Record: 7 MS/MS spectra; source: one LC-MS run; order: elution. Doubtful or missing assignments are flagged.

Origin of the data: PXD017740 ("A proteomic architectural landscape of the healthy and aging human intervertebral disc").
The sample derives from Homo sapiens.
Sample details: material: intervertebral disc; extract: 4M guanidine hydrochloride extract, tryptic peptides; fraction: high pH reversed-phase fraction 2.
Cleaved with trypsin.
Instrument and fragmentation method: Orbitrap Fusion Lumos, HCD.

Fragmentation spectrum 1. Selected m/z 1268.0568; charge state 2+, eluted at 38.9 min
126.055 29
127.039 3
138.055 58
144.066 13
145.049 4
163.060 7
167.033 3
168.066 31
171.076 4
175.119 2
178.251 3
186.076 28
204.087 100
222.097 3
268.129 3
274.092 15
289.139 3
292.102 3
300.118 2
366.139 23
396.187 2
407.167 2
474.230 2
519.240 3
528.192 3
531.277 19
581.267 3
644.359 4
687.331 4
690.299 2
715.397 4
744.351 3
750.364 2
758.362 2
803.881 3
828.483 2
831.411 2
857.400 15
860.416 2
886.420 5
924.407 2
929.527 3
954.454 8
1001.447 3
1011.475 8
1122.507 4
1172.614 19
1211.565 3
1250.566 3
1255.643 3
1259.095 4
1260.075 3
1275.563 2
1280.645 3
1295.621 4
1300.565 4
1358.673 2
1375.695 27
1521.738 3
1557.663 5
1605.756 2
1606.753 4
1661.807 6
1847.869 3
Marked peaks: 138.06: oxonium HexNAc fragment; 144.07: oxonium HexNAc fragment; 168.07: oxonium HexNAc-2H2O; 186.08: oxonium HexNAc-H2O; 204.09: oxonium HexNAc; 366.14: oxonium HexHexNAc; 528.19: oxonium Hex2HexNAc; 531.28: y5; 644.36: y6; 715.40: y7; 828.48: y8; 929.53: y9; 1172.61: Y0; 1375.70: Y1; 1521.74: Y1+Fuc
Top candidate: NETLALPAESK with an N-glycan of about 1362 Da, composition not settled
How sure: 90%
Not ruled out: -

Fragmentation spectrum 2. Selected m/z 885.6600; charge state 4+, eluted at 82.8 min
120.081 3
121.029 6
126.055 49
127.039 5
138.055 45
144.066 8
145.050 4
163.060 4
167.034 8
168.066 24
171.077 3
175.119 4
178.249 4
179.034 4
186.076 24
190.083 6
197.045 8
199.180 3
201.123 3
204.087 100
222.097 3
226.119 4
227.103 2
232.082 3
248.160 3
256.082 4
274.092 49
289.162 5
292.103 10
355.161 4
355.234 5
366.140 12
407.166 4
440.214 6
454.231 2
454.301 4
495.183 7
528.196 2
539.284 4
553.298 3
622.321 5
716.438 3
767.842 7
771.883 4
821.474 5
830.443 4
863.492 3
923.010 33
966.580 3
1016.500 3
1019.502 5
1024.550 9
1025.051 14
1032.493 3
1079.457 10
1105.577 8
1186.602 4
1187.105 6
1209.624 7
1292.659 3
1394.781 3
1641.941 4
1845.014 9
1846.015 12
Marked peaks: 138.06: oxonium HexNAc fragment; 144.07: oxonium HexNAc fragment; 168.07: oxonium HexNAc-2H2O; 186.08: oxonium HexNAc-H2O; 199.18: a2; 204.09: oxonium HexNAc; 248.16: y2; 274.09: oxonium NeuAc-H2O; 292.10: oxonium NeuAc; 355.23: b3; 366.14: oxonium HexHexNAc; 454.30: b4; 528.20: oxonium Hex2HexNAc; 553.30: Y3^4; 716.44: b6; 821.47: Y0^2; 923.01: Y1^2; 966.58: b8; 1024.55: Y2^2; 1025.05: Y2^2 M+1; 1105.58: Y3^2; 1186.60: Y4^2; 1187.11: Y4^2 M+1; 1394.78: b12; 1641.94: Y0; 1845.01: Y1; 1846.02: Y1 M+1
Top candidate: LLQVVYLHSNN[Glycan:HexNAc4Hex4Fuc1NeuAc1]ITK
How sure: 90%
Not ruled out: -
Precursor error: +1.1 ppm
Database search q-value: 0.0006
Organism: Homo sapiens
Order taken from the database: L1-Q3, V5-Y6, L7-H8, S9-I12, T13-K14

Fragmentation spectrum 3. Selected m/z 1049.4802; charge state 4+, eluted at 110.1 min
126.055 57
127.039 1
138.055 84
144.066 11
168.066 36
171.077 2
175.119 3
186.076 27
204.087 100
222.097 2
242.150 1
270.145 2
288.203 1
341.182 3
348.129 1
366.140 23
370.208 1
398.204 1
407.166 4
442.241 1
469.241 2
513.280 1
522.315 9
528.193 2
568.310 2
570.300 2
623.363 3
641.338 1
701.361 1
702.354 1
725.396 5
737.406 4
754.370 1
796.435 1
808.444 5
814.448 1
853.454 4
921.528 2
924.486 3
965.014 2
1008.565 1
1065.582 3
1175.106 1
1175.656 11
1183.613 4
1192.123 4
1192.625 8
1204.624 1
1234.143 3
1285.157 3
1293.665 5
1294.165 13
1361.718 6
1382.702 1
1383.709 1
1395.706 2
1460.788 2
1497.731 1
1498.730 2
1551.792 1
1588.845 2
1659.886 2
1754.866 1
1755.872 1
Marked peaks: 138.06: oxonium HexNAc fragment; 144.07: oxonium HexNAc fragment; 168.07: oxonium HexNAc-2H2O; 175.12: y1; 186.08: oxonium HexNAc-H2O; 204.09: oxonium HexNAc; 288.20: y2; 366.14: oxonium HexHexNAc; 522.32: y4; 528.19: oxonium Hex2HexNAc; 623.36: y5; 701.36: b7-18; 702.35: b7-17; 737.41: y6; 808.44: y7; 814.45: b8-18; 921.53: y8; 1008.57: y9; 1065.58: y10; 1192.12: Y0^2; 1192.63: Y0^2 M+1; 1204.62: b12; 1293.67: Y1^2; 1294.17: Y1^2 M+1; 1551.79: y15
Top candidate: LGLSFNSISAVDNGSLANTPHLR plus an N-glycan near 1810 Da; its composition is open, taking the precursor as the M+2 isotope peak
How sure: 90%
Not ruled out: -

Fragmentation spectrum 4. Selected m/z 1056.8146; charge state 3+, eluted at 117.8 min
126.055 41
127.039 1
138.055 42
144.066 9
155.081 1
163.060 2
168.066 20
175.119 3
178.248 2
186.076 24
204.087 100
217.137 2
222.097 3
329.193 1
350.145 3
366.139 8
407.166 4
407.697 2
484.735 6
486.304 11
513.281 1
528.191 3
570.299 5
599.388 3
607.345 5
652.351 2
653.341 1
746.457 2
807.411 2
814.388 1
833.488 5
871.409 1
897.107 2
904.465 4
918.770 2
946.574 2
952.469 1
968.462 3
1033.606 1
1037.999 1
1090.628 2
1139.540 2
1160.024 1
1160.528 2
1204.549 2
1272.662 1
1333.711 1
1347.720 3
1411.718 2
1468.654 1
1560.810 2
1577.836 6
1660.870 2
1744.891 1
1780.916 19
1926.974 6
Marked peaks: 138.06: oxonium HexNAc fragment; 144.07: oxonium HexNAc fragment; 168.07: oxonium HexNAc-2H2O; 175.12: y1; 186.08: oxonium HexNAc-H2O; 204.09: oxonium HexNAc; 217.14: a2; 366.14: oxonium HexHexNAc; 486.30: y4; 528.19: oxonium Hex2HexNAc; 599.39: y5; 746.46: y6; 833.49: y7; 946.57: y8; 1033.61: y9; 1090.63: y10; 1333.71: y12; 1577.84: Y0; 1780.92: Y1; 1926.97: Y1+Fuc
Top candidate: MIENGSLSFLPTLR with an N-glycan of about 1591 Da, composition not settled
How sure: 90%
Not ruled out: -

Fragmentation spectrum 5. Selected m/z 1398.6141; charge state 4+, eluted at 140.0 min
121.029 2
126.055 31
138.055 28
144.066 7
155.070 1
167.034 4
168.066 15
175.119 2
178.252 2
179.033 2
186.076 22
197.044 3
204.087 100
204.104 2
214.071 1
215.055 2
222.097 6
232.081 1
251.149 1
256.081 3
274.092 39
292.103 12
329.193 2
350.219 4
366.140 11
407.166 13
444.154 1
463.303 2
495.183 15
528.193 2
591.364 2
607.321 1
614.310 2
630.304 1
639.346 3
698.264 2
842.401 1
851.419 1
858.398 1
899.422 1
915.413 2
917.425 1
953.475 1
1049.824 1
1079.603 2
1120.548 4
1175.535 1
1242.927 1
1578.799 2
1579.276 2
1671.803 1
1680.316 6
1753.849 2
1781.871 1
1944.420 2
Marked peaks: 138.06: oxonium HexNAc fragment; 144.07: oxonium HexNAc fragment; 168.07: oxonium HexNAc-2H2O; 175.12: y1; 186.08: oxonium HexNAc-H2O; 204.09: oxonium HexNAc; 251.15: IH internal; 274.09: oxonium NeuAc-H2O; 292.10: oxonium NeuAc; 350.22: b3; 366.14: oxonium HexHexNAc; 463.30: b4; 528.19: oxonium Hex2HexNAc; 591.36: b5; 639.35: y5; 1079.60: b9; 1120.55: Y1^3; 1680.32: Y1^2; 1781.87: Y2^2
Top candidate: VIHLQFNNIASITDDTFC[Carbamidomethyl]KANDTSYIR plus an N-glycan near 2434 Da; its composition is open, taking the precursor as the M+1 isotope peak
How sure: 90%
Not ruled out: -

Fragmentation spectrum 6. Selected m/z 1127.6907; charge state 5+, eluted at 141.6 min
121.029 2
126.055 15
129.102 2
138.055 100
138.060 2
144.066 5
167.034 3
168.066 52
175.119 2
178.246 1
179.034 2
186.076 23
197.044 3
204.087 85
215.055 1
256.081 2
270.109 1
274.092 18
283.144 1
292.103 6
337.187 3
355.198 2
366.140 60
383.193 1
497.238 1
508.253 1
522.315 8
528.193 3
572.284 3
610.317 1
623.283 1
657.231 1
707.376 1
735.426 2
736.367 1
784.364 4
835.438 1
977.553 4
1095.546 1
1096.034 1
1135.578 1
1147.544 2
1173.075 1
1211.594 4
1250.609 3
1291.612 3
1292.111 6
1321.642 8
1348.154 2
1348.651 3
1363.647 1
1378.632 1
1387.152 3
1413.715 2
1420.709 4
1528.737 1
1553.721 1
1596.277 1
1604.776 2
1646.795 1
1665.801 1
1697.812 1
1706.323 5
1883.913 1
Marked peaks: 138.06: oxonium HexNAc fragment; 144.07: oxonium HexNAc fragment; 168.07: oxonium HexNAc-2H2O; 175.12: y1; 186.08: oxonium HexNAc-H2O; 204.09: oxonium HexNAc; 366.14: oxonium HexHexNAc; 497.24: b5-17; 522.32: y4; 528.19: oxonium Hex2HexNAc; 610.32: b6-17; 735.43: y6; 977.55: y8; 1211.59: y21^2; 1291.61: y22^2; 1292.11: y22^2 M+1; 1348.15: y23^2; 1348.65: y23^2 M+1; 1413.72: y12; 1528.74: y13; 1604.78: Y0^2; 1665.80: y14; 1706.32: Y1^2; 1883.91: y16
Top candidate: INGTQIC[Carbamidomethyl]PNDLVAFHDFSSDLENVPHLR plus an N-glycan near 2426 Da; its composition is open
How sure: 90%
Not ruled out: -

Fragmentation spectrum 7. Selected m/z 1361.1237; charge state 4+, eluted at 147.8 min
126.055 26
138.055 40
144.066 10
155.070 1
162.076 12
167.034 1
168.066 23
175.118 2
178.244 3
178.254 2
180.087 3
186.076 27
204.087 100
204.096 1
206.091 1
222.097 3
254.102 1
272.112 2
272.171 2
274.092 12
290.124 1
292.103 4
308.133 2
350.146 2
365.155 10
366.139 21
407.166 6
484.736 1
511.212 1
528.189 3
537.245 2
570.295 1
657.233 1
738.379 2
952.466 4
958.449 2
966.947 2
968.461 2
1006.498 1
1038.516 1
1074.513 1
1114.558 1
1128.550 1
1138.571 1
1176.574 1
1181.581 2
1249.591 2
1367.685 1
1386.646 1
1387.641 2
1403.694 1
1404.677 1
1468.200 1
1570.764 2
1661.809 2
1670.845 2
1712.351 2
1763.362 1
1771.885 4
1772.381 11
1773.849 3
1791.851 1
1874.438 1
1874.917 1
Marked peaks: no ion series assigned
Top candidate: unidentified